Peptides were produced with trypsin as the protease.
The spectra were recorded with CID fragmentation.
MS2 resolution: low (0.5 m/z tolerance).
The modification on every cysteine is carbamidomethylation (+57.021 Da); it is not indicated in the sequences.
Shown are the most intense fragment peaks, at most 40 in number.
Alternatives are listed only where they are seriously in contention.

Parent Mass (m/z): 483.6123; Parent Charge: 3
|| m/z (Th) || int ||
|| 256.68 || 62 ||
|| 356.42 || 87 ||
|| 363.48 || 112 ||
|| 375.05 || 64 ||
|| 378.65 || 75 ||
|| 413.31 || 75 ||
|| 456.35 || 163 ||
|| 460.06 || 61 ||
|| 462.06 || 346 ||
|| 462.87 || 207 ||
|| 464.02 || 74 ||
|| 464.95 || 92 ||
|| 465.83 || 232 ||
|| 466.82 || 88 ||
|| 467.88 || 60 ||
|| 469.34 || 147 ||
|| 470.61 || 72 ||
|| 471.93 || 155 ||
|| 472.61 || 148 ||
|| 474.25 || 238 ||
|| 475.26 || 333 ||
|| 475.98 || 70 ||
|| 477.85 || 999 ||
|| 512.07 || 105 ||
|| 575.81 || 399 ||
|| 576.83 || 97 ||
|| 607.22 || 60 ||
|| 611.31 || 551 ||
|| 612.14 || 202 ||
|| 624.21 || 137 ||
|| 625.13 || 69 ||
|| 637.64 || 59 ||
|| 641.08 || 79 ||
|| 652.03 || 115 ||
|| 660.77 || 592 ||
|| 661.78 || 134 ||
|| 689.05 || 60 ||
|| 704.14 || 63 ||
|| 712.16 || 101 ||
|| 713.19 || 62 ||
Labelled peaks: 375.05 is y3 +TVR | 512.07 is y4 +H | 256.68 is y4^2 | 641.08 is y5 +E | 712.16 is y6 +A | 356.42 is y6^2 | 413.31 is y7^2 +I | 575.81 is y10^2 +PEV | 611.31 is y11^2 +A | 660.77 is y12^2 +V | 624.21 is b6 | 469.34 is b9^2 +IAE | 637.64 is b12^2 +HTV | 477.85 is prec-H2O^3 | 625.13 is b6 isotope
Possible sequences: {"KVAPEVIAEHTVR": "secure"}
Mods: none
Calculated mass: 1447.8147 Da
Explained intensity: 52%
Bonds covered: 9 of 12
Precursor neutral mass: 1447.815 Da
Peptide ends: one end was not made by the enzyme